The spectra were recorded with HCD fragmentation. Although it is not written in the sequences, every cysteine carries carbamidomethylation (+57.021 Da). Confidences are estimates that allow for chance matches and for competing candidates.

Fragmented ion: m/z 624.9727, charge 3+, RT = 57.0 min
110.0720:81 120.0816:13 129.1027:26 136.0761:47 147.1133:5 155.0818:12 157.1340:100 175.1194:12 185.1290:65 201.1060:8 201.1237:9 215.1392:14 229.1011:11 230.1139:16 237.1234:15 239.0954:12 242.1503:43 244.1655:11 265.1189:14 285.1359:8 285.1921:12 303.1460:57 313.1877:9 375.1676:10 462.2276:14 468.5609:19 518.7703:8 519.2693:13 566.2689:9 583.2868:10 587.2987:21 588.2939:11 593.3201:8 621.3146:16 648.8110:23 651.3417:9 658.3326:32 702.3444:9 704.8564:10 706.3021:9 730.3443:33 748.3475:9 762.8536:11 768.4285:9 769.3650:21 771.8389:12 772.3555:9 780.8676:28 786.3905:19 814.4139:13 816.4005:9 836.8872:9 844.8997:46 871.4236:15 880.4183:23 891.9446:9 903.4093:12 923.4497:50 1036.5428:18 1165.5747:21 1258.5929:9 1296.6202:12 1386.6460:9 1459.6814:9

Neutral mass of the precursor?
Using (m/z − 1.00728) × 3, the mass is 1871.896 Da.

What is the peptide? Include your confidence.
LAGATYMEIHQAGGGIHF - almost certain, 99%

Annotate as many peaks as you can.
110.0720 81 immonium H
120.0816 13 immonium F
129.1027 26 unassigned
136.0761 47 immonium Y
147.1133 5 unassigned
155.0818 12 unassigned
157.1340 100 a2
175.1194 12 unassigned
185.1290 65 b2
201.1060 8 unassigned
201.1237 9 unassigned
215.1392 14 unassigned
229.1011 11 unassigned
230.1139 16 internal GAT
237.1234 15 internal TY-CO
239.0954 12 unassigned
242.1503 43 b3
244.1655 11 unassigned
265.1189 14 internal TY
285.1359 8 y2-H2O
285.1921 12 a4
303.1460 57 y2
313.1877 9 b4
375.1676 10 unassigned
462.2276 14 y9++
468.5609 19 unassigned
518.7703 8 y10++
519.2693 13 unassigned
566.2689 9 unassigned
583.2868 10 y11++
587.2987 21 y6
588.2939 11 unassigned
593.3201 8 unassigned
621.3146 16 unassigned
648.8110 23 y12++
651.3417 9 unassigned
658.3326 32 y7
702.3444 9 unassigned
704.8564 10 unassigned
706.3021 9 unassigned
730.3443 33 y13++
748.3475 9 unassigned
762.8536 11 unassigned
768.4285 9 unassigned
769.3650 21 y8-NH3
771.8389 12 unassigned
772.3555 9 y14-NH3++
780.8676 28 y14++
786.3905 19 y8
814.4139 13 unassigned
816.4005 9 unassigned
836.8872 9 unassigned
844.8997 46 y16++
871.4236 15 unassigned
880.4183 23 y17++
891.9446 9 unassigned
903.4093 12 unassigned
923.4497 50 y9
1036.5428 18 y10
1165.5747 21 y11
1258.5929 9 unassigned
1296.6202 12 y12
1386.6460 9 unassigned
1459.6814 9 y13

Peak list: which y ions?
y2, y6, y7, y8, y9, y10, y11, y12, y13, y14, y16 and y17.

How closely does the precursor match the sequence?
-1.4 ppm, based on a calculated m/z of 624.9736.

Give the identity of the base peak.
m/z 157.1340 is due to a2, that is, the first 2 residues (LA), charge 1+, minus CO.